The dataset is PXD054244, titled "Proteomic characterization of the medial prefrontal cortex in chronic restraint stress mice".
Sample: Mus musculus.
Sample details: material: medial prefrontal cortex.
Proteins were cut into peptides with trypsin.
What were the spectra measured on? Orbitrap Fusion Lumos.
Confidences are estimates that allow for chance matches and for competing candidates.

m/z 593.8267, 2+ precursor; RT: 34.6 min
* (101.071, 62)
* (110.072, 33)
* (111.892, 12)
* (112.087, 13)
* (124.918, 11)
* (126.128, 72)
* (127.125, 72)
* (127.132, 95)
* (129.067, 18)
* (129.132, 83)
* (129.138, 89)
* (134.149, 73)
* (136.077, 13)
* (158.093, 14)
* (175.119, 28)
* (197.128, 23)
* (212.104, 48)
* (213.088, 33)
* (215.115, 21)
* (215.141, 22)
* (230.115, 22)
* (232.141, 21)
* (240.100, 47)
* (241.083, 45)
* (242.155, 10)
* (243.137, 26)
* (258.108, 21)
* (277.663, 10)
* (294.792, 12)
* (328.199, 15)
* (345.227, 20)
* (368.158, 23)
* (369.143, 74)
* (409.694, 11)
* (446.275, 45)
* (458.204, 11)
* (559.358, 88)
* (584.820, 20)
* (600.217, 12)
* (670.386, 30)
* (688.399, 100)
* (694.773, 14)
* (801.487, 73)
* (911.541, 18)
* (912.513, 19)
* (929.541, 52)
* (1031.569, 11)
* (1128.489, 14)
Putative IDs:
1. QEQLELTLGR [confident, 99%]
Mods: none; Calculated monoisotopic mass: 1185.6354 Da; Error: +2.9 ppm; Intensity explained: 54%; Cleavages seen: 8 of 9; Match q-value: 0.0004; Protein match: Microtubule-actin cross-linking factor 1, isoforms 1/2/3/4 (Macf1, Q9QXZ0); Location: 5184-5193; Stretches of unproven order: Q1-E2
Interpreted peaks:
m/z 688.399: y(6)
m/z 559.358: y(5)
m/z 369.143: b(3)-NH3
m/z 801.487: y(7)
m/z 101.071: a(1)
m/z 929.541: y(8)
m/z 240.100: b(2)-H2O
m/z 446.275: y(4)
m/z 241.083: b(2)-NH3
m/z 670.386: y(6)-H2O
m/z 175.119: y(1)
m/z 368.158: b(3)-H2O
m/z 197.128: int LT-H2O
m/z 215.141: int LT
m/z 230.115: a(2)
m/z 232.141: y(2)
m/z 258.108: b(2)
m/z 215.115: y(2)-NH3
m/z 584.820: prec-H2O++
m/z 345.227: y(3)
m/z 912.513: y(8)-NH3
m/z 911.541: y(8)-H2O
m/z 328.199: y(3)-NH3
m/z 158.093: y(1)-NH3
m/z 112.087: imm R-NH3